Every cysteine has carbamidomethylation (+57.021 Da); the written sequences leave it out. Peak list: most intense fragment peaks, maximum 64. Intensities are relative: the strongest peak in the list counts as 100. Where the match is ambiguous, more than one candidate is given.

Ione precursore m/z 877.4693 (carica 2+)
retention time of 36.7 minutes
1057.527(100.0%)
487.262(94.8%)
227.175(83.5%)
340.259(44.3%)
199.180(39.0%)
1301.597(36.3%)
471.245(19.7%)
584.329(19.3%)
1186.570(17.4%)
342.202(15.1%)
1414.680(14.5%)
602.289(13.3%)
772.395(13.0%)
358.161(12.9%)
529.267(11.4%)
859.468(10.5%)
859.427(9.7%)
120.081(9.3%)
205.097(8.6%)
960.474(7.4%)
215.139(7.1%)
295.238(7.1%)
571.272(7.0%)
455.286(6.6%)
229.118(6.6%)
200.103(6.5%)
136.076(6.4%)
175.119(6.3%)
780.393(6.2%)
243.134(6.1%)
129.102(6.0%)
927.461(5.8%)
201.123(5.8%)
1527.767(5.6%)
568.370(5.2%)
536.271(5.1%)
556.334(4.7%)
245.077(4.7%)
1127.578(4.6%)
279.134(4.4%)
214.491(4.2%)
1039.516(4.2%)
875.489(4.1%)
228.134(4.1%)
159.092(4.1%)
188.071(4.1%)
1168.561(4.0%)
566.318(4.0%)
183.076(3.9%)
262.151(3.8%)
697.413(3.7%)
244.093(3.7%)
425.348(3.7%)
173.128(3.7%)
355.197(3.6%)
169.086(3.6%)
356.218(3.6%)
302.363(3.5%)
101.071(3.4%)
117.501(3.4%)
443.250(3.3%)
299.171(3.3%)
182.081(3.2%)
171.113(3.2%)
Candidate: ILLLDEPTSGIDPQSR
Conf.: 99%
PTMs: none; Calculated monoisotopic mass: 1752.9258 Da; Mass error: -1.0 ppm; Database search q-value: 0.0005; Observed mass: 1752.924 Da
Peaks accounted for: 175.119 -> y1, 262.151 -> y2, 487.262 -> y4, 602.289 -> y5, 772.395 -> y7, 859.427 -> y8, 960.474 -> y9, 1057.527 -> y10, 529.267 -> y10^2, 1186.570 -> y11, 1301.597 -> y12, 1414.680 -> y13, 1527.767 -> y14, 227.175 -> b2, 340.259 -> b3, 568.370 -> b5, 697.413 -> b6, 1039.516 -> y10-H2O, 1168.561 -> y11-H2O, 199.180 -> a2, 171.113 -> int(GI), 201.123 -> int(LD-CO), 229.118 -> int(LD), 245.077 -> int(DE), 342.202 -> int(LLD), 358.161 -> int(LDE), 455.286 -> int(LLLD), 471.245 -> int(LLDE), 571.272 -> int(PTSGID), 101.071 -> Imm-Q

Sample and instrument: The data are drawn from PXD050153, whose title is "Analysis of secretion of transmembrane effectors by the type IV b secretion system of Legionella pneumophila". The sample was obtained from Legionella pneumophila. Enzymatic digestion was performed using trypsin. Instrument: Q Exactive, HCD.